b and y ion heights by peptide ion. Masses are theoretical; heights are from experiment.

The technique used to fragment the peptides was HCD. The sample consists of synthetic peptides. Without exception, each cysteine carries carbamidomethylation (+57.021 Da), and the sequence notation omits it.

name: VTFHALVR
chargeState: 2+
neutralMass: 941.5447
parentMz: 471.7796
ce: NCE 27
Mz: [175.12,201.12,243.13,274.19,298.19,371.72,387.27,422.25,458.31,485.25,556.29,595.37,669.37,742.44,768.44,843.48]
I: [13.0,25.0,3.0,5.0,80.0,100.0,15.0,94.0,69.0,8.0,5.0,63.0,5.0,61.0,4.0,18.0]
label: ["y1","b2","b4²⁺","y2","y5²⁺","y6²⁺","y3","y7²⁺","y4","b4","b5","y5","b6","y6","b7","y7"]

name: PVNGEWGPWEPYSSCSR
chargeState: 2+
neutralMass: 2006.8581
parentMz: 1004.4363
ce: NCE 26
Mz: [175.12,197.13,311.17,368.19,497.24,509.21,596.25,634.77,663.28,683.31,740.34,756.32,856.36,906.38,985.40,1023.47,1152.51,1171.48,1268.54,1325.56,1412.63,1511.64,1640.68,1697.70,1811.74]
I: [4.0,9.0,15.0,2.0,38.0,3.0,16.0,3.0,3.0,27.0,18.0,9.0,100.0,12.0,20.0,7.0,29.0,3.0,65.0,84.0,3.0,47.0,4.0,8.0,4.0]
label: ["y1","b2","b3","b4","b5","y4","y5","y10²⁺","y11²⁺","b6","b7","y12²⁺","y7","y15²⁺","y8","b9","b10","y9","y10","y11","b12","y12","y13","y14","y15"]

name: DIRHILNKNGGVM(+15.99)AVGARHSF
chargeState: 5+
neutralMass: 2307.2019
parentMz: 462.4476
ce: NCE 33
Mz: [166.09,229.12,253.12,261.64,309.16,318.18,330.87,337.67,368.88,374.73,385.22,387.21,387.89,390.18,406.89,422.72,431.75,439.92,482.91,488.93,495.80,496.24,512.61,520.93,522.28,545.78,546.28,552.82,558.62,574.29,581.33,602.80,609.84,617.32,635.36,640.35,659.37,674.34,723.87,732.89,748.45,768.41,773.41,844.44,862.49,991.48]
I: [74.0,4.0,32.0,28.0,3.0,21.0,2.0,18.0,5.0,16.0,35.0,20.0,5.0,8.0,5.0,21.0,19.0,19.0,4.0,10.0,13.0,20.0,4.0,3.0,100.0,3.0,9.0,7.0,2.0,3.0,2.0,6.0,12.0,10.0,24.0,2.0,15.0,96.0,2.0,4.0,11.0,3.0,18.0,13.0,6.0,1.0]
label: ["y1","b2","y2","b4²⁺","y5²⁺","b5²⁺","b8³⁺","y6²⁺","b9³⁺","b6²⁺","b3","y7²⁺","b10³⁺","y3","b11³⁺","y8²⁺","b7²⁺","b12³⁺","y14³⁺","b13³⁺","b8²⁺","y9²⁺","b14³⁺","y15³⁺","b4","y10²⁺","y4","b9²⁺","y16³⁺","y11²⁺","b10²⁺","y12²⁺","b11²⁺","y5","b5","b18³⁺","b12²⁺","y6","y14²⁺","b13²⁺","b6","b14²⁺","y7","y8","b7","y9"]

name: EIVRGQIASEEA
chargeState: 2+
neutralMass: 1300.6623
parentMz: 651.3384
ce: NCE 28
Mz: [219.10,243.13,342.20,348.14,398.74,434.26,435.17,477.77,498.30,506.21,542.29,555.32,606.81,683.38,796.47,867.50,954.54,960.47,1059.54,1083.58,1212.62]
I: [34.4,10.8,5.4,9.7,14.0,19.4,14.0,10.8,9.7,8.6,8.6,3.2,5.4,30.1,62.4,100.0,45.2,6.5,8.6,78.5,2.1]
label: ["y2","b2","b3","y3","b7²⁺","b8²⁺","y4","b9²⁺","b4","y5","b10²⁺","b5","b11²⁺","b6","b7","b8","b9","y9","y10","b10","b11"]

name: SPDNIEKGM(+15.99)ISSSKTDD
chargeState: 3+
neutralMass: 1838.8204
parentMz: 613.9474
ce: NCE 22
Mz: [652.28,657.30,739.31,828.38]
I: [33.3,100.0,33.3,66.7]
label: ["y6","y12²⁺","y7","y15²⁺"]

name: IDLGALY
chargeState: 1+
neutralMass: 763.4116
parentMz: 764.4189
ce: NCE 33
Mz: [182.08,229.12,295.17,342.20,399.22,423.22,470.26,536.31,583.34]
I: [8.0,36.0,30.0,16.0,16.0,2.0,100.0,2.0,8.0]
label: ["y1","b2","y2","b3","b4","y4","b5","y5","b6"]